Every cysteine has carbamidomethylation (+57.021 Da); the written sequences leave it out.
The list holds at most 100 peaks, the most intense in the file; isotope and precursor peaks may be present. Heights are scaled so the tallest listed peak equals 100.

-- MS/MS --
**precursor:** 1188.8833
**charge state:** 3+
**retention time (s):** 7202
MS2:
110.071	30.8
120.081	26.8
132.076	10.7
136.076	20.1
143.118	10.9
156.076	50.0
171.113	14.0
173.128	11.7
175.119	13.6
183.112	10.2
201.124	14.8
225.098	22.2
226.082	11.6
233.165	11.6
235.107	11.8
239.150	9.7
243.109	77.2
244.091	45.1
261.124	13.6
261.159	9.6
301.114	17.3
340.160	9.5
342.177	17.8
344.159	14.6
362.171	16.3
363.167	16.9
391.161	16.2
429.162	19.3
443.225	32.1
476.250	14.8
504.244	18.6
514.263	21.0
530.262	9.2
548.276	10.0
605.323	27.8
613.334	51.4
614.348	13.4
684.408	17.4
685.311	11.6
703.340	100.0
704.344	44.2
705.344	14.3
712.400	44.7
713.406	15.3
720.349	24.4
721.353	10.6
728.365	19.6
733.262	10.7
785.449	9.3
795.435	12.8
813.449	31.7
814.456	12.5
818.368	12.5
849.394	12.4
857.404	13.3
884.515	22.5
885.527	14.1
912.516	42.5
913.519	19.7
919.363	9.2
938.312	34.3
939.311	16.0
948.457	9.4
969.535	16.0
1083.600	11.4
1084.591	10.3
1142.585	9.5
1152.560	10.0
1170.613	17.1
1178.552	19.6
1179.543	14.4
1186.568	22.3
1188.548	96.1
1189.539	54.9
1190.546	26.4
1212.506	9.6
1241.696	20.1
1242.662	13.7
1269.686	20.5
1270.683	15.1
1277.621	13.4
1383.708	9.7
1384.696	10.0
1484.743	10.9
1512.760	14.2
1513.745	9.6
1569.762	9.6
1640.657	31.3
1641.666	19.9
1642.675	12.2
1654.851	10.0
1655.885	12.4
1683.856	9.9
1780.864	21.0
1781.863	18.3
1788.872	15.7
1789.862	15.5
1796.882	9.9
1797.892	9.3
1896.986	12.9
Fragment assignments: [(156.076, "y1"), (243.109, "y2"), (342.177, "y3"), (443.225, "y4"), (703.340, "y6"), (818.368, "y7"), (1212.506, "y10"), (1640.657, "y14"), (514.263, "b4"), (613.334, "b5"), (712.400, "b6"), (813.449, "b7"), (912.516, "b8"), (969.535, "b9"), (1170.613, "b11"), (1269.686, "b12"), (1383.708, "b13"), (1512.760, "b14"), (225.098, "y2-H2O"), (239.150, "b2-NH3"), (120.081, "b2-NH3^2+"), (795.435, "b7-H2O"), (684.408, "a6"), (785.449, "a7"), (884.515, "a8"), (143.118, "int. GL-CO"), (171.113, "int. GL"), (173.128, "int. VT-CO"), (183.112, "int. VT-H2O"), (201.124, "int. VT"), (226.082, "int. NE-H2O"), (244.091, "int. NE"), (261.124, "int. PY"), (301.114, "int. NEG"), (340.160, "int. NQP"), (344.159, "int. PYT-H2O"), (362.171, "int. PYT"), (429.162, "int. PTDD"), (110.071, "Imm-H"), (136.076, "Imm-Y"), (704.344, "y6 isotope"), (705.344, "y6 2nd isotope"), (713.406, "b6 isotope"), (814.456, "b7 isotope"), (885.527, "a8 isotope"), (913.519, "b8 isotope"), (1270.683, "b12 isotope"), (1641.666, "y14 isotope"), (1642.675, "y14 2nd isotope")]
Leading candidate: VREEVVTVGNSVNEGLNQPTDDSCFDPYTVSH
How sure: very high
From protein: Fibronectin (FN1, P02751)
Residues: 2274-2305

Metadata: Sample from Homo sapiens. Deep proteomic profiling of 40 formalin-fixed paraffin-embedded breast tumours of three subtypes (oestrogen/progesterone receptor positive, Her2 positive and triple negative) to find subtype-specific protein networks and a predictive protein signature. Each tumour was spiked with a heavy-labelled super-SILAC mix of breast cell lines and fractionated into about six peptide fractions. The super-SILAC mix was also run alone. Sample details: material: breast tumour tissue (FFPE) spiked with super-SILAC mix. Precursors were fragmented using HCD.